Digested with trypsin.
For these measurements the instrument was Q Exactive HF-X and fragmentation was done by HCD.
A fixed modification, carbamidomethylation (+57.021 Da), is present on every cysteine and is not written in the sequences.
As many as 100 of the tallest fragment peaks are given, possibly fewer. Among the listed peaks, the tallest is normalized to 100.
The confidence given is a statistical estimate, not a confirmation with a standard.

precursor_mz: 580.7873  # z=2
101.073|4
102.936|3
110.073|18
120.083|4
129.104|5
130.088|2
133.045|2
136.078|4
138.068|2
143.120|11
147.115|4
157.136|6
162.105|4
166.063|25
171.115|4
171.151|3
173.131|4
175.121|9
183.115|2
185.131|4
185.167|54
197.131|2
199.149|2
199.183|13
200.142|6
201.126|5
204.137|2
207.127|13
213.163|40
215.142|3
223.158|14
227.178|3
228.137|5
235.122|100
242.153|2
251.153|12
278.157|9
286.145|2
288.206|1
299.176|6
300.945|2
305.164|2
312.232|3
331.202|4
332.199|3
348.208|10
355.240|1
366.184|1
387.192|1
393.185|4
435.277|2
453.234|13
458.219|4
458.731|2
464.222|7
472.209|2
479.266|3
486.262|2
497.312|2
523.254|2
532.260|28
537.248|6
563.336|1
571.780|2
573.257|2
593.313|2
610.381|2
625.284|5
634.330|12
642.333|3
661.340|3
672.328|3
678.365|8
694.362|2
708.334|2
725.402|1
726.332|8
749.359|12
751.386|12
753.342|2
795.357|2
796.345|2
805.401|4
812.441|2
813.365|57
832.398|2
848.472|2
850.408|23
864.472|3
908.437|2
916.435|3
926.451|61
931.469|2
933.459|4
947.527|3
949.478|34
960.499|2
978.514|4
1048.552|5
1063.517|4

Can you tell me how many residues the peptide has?
10 residues in total.

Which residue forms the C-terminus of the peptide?
R = arginine.

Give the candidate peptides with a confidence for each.
  PHISTGDMFR, probability 0.99

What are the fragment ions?
110.073	imm(H)
120.083	imm(F)
173.131	internal IS-CO
175.121	y1
183.115	internal IS-H2O
201.126	internal IS
207.127	a2
223.158	internal HI-CO
235.122	b2
251.153	internal HI
305.164	y2-NH3
348.208	b3
453.234	y3
523.254	y9-H2O 2+
532.260	y9 2+
571.780	p-H2O 2+
593.313	b6
625.284	y5
708.334	b7
726.332	y6
795.357	y7-H2O
796.345	y7-NH3
813.365	y7
908.437	y8-H2O
926.451	y8
1063.517	y9

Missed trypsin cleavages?
The peptide contains none.

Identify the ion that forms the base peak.
m/z 235.122 corresponds to b2, i.e. the first 2 residues (PH), charge 1+.

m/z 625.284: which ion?
The m/z 625.284 peak is y5, meaning the last 5 residues (GDMFR), charge 1+.